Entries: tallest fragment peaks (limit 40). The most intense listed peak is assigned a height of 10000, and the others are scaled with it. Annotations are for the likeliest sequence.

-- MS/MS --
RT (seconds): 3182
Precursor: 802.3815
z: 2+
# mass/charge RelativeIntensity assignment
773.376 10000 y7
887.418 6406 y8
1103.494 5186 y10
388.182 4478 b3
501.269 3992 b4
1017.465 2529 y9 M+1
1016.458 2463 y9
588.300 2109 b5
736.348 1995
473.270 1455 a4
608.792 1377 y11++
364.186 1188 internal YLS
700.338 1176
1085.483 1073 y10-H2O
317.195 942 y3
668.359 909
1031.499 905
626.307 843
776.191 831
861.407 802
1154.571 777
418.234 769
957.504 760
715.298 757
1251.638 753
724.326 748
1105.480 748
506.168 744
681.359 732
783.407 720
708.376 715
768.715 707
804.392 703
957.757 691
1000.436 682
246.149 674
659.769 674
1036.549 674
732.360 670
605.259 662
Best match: [-17.0265]-QIYLSENPEETAAR 0.99
Modifications: cyclisation to pyroglutamate on the N-terminus
Theoretical neutral mass: 1602.7526 Da
Precursor error: -2.6 ppm
Backbone bonds with an ion: 6 of 13
Source protein: DCC-interacting protein 13-alpha (APPL1, Q9UKG1)
Location: 376-389
Taxon: Homo sapiens
Precursor neutral mass: 1602.748 Da

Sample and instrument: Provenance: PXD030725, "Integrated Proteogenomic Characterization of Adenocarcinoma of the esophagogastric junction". The specimen is from Homo sapiens. The sample: material: esophagogastric junction tissue. Protease used: trypsin. Measurements were performed with autoflex as the instrument.